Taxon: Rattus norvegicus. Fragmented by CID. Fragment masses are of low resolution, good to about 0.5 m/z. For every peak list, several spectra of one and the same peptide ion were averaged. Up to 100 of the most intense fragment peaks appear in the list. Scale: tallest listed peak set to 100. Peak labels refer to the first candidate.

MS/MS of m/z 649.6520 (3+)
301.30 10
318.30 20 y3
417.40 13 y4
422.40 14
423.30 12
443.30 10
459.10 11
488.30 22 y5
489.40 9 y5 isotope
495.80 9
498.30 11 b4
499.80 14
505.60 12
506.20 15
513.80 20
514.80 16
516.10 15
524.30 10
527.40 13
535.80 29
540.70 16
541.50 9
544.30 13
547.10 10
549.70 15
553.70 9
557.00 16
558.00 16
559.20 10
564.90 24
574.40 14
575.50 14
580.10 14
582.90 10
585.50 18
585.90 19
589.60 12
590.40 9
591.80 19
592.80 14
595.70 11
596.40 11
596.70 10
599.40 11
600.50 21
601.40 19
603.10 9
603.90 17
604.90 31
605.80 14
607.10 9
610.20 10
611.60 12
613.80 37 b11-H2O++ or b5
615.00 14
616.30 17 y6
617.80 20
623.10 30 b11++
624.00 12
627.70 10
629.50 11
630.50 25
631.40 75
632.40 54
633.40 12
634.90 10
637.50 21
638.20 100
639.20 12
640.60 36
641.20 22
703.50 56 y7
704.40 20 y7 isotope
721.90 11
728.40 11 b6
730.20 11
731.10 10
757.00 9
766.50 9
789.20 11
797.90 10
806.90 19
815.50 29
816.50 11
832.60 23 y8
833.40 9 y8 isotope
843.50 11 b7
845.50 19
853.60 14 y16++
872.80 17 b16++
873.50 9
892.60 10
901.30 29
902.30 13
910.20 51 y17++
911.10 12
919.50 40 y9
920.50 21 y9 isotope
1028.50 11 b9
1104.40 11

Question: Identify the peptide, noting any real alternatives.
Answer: KIQKDDDGQSESQAVNGK, 99%

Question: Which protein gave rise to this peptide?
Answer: Chromogranin-A (Chga, P10354), residues 277 to 294.

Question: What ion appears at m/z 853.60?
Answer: The ion y16++ gives the peak at m/z 853.60; it corresponds to the last 16 residues (QKDDDGQSESQAVNGK), charge 2+.